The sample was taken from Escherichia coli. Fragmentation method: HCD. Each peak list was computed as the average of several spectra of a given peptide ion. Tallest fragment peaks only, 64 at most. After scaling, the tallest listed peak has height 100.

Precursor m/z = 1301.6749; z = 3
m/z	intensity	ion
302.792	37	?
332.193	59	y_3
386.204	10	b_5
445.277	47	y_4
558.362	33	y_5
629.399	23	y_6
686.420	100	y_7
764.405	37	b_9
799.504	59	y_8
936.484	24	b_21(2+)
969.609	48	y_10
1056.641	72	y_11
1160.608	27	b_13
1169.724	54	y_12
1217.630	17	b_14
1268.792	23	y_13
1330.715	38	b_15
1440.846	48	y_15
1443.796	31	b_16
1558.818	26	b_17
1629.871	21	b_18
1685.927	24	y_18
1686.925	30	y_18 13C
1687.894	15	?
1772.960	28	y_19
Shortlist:
  GAGTVVAAHPDALGIIDAGNAGMASGGMGDVLSGIIGALLGQK 0.99
Mods: none | Cleavages seen: 22 of 42 | Organism: Escherichia coli